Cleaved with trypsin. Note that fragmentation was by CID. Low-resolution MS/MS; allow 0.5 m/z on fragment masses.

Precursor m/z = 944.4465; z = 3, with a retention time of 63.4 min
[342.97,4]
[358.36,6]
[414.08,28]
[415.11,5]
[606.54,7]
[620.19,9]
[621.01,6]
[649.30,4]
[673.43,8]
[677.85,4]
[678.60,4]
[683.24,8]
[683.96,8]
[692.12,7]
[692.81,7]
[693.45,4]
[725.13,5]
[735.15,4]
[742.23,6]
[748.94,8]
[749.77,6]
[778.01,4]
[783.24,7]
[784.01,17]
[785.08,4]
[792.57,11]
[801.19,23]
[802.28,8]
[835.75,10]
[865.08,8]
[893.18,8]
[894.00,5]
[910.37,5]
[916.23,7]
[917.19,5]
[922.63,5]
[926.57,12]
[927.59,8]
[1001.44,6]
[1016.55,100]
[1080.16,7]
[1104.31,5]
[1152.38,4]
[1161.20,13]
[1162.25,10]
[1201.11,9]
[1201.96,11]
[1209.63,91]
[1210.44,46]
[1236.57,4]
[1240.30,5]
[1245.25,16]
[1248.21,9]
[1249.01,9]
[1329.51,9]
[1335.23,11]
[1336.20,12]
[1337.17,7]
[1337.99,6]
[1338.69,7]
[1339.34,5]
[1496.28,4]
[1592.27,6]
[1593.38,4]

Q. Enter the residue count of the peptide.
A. A total of 26 residues.

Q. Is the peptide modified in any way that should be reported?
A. Yes. The peptide carries the following: a TMT 6/10/11-plex tag on the N-terminus.

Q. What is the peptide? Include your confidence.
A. [TMT6plex]-RQPMPSPSEGSLSSGGMDQGSDAPAR
Assignment confidence: firm, 99%

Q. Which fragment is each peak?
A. y3 at 342.97 | y4 at 414.08 | y8 at 801.19 | y9 at 916.23 | y11 at 1104.31 | y12 at 1161.20 | y13 at 1248.21 | y14 at 1335.23 | b4 at 742.23 | b6 at 926.57 | b9(2+) at 620.19 | b12(2+) at 748.94 | b13(2+) at 792.57 | b14(2+) at 835.75 | b19(2+) at 1080.16 | b22(2+) at 1209.63 | b23(2+) at 1245.25 | b25(2+) at 1329.51 | y4 13C at 415.11 | y8 13C at 802.28 | y9 13C at 917.19 | b6 13C at 927.59 | y12 13C at 1162.25